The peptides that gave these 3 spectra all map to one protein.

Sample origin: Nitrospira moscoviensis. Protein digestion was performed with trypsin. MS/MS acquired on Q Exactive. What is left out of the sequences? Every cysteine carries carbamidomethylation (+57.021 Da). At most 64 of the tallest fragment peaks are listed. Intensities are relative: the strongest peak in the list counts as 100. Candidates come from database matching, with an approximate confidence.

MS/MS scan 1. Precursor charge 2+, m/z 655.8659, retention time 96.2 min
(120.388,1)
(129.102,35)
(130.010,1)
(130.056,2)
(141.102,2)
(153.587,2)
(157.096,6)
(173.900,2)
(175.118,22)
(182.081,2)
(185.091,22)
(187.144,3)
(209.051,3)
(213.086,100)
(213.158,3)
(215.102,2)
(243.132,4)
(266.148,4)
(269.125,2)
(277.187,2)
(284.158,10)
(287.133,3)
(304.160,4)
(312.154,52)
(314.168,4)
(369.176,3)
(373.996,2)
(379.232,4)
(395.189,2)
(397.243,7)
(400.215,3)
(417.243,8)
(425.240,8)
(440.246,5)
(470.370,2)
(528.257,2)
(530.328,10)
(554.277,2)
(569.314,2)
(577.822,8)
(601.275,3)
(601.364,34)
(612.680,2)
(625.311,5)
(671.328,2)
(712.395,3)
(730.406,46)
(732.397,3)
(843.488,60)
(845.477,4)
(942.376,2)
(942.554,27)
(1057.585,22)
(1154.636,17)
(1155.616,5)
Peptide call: GVPDVLEAIIER
Probability: 99%
Annotation: a2 = 129.102 | b2 = 157.096 | y1 = 175.118 | int PD-CO = 185.091 | int PD = 213.086 | int VL = 213.158 | int DV = 215.102 | int LE = 243.132 | y2-NH3 = 287.133 | y2 = 304.160 | int VPD = 312.154 | int LEA = 314.168 | b4 = 369.176 | y3-NH3 = 400.215 | y3 = 417.243 | int PDVL = 425.240 | y4 = 530.328 | int PDVLE = 554.277 | y10-NH3++ = 569.314 | y10++ = 577.822 | y5 = 601.364 | y6-H2O = 712.395 | y6 = 730.406 | y7 = 843.488 | y8 = 942.554 | y9 = 1057.585 | y10 = 1154.636

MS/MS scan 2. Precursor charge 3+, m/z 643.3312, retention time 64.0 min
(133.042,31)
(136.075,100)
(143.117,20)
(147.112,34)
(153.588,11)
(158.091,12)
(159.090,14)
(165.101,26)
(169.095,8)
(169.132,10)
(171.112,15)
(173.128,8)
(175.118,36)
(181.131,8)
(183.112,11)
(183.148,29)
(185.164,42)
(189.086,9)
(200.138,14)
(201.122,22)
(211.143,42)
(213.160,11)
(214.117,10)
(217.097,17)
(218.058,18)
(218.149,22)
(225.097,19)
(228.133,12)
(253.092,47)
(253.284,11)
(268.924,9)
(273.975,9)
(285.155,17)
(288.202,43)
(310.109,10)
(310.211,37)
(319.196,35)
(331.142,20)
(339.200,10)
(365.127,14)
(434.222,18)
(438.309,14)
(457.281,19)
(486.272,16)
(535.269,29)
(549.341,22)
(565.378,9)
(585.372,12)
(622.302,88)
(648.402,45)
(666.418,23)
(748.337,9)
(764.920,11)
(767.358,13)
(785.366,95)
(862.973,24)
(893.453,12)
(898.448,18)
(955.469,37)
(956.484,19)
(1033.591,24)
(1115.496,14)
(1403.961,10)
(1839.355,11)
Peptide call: EVKPLVFCGLYSTDTAK
Probability: 99%
Annotation: C(cam) immonium = 133.042 | Y immonium = 136.075 | int GL-CO = 143.117 | y1 = 147.112 | int GL = 171.112 | int PL-CO = 183.148 | int LV-CO = 185.164 | int ST = 189.086 | y2-H2O = 200.138 | a2 = 201.122 | int PL = 211.143 | int LV = 213.160 | int CG = 218.058 | y2 = 218.149 | int PLV = 310.211 | y3 = 319.196 | int CGL = 331.142 | b3-H2O = 339.200 | int FCG = 365.127 | y4 = 434.222 | int VKPL = 438.309 | int PLVF = 457.281 | y5 = 535.269 | b5-H2O = 549.341 | y6 = 622.302 | b6-H2O = 648.402 | b6 = 666.418 | y7-H2O = 767.358 | y7 = 785.366 | y8 = 898.448 | y9 = 955.469 | b8-NH3 = 956.484 | y10 = 1115.496

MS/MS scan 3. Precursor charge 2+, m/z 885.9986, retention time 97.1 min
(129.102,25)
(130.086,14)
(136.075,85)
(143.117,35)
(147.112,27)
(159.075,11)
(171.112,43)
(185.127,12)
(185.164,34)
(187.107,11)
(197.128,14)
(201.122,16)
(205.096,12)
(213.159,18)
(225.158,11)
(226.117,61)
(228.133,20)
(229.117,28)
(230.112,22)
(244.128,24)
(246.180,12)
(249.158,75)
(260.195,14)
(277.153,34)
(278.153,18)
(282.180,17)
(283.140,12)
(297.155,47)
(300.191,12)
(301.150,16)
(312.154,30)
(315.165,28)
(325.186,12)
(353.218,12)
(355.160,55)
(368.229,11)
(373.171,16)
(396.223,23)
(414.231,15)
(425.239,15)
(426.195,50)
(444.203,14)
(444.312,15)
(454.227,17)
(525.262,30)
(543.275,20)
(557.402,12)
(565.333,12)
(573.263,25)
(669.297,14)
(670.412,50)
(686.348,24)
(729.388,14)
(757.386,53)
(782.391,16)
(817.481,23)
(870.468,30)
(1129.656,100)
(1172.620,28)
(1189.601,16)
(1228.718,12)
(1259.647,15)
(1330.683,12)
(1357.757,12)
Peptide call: AVGSVEVPQEAFLAILK
Probability: 99%
Annotation: y1-H2O = 129.102 | y1-NH3 = 130.086 | a2 = 143.117 | y1 = 147.112 | b2 = 171.112 | int VGS-H2O = 226.117 | b3 = 228.133 | int VGS = 244.128 | y2 = 260.195 | b4-H2O = 297.155 | b4 = 315.165 | int VPQ = 325.186 | int PQE = 355.160 | int GSVE = 373.171 | b5-H2O = 396.223 | b5 = 414.231 | int VEVP = 425.239 | int PQEA = 426.195 | y4 = 444.312 | int EVPQ = 454.227 | b6-H2O = 525.262 | b6 = 543.275 | y5 = 557.402 | y10++ = 565.333 | int PQEAF = 573.263 | int PQEAFL = 686.348 | y10 = 1129.656 | y11 = 1228.718 | y12 = 1357.757

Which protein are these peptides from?
Elongation factor 4 (lepA, A0A0K2GGF0).

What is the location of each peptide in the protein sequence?
GVPDVLEAIIER (169-180), EVKPLVFCGLYSTDTAK (291-307), AVGSVEVPQEAFLAILK (579-595).

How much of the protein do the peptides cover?
That is 46 of 599 residues, so 8%.